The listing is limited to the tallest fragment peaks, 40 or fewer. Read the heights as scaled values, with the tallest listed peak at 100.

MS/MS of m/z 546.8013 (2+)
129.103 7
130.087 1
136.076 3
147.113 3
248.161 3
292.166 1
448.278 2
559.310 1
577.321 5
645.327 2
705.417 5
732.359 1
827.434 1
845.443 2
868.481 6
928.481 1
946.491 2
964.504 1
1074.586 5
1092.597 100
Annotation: y(1) 147.113, y(2) 248.161, y(4) 448.278, y(5) 577.321, y(6) 705.417, y(7) 868.481, b(5) 645.327, b(6) 732.359, b(7) 845.443, b(8) 946.491, y(1)-H2O 129.103, y(1)-NH3 130.087, y(5)-H2O 559.310, b(7)-H2O 827.434, b(8)-H2O 928.481, p 1092.597, Imm-Y 136.076
Proposed sequence: [Gln->pyro-Glu]-QLYKESLTK 99%
Modified residues: cyclisation to pyroglutamate on the N-terminus
Molecular formula: C50H81N11O16
Precursor error: +1.6 ppm
Matched intensity: 95%
Bond coverage: 7 of 8
Protein match: Myosin-10 (MYH10, P35580)
Taxon: Homo sapiens
Measured neutral mass: 1091.588 Da

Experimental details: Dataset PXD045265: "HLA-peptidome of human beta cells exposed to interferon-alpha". Organism: Homo sapiens. Recorded for this sample: strain: ECN90 beta-cell line; material: pancreatic beta cells; treatment: interferon-alpha; fraction: even HPLC fractions pool. Measurement was carried out with no protease digestion. The mass spectrometer was Q Exactive HF.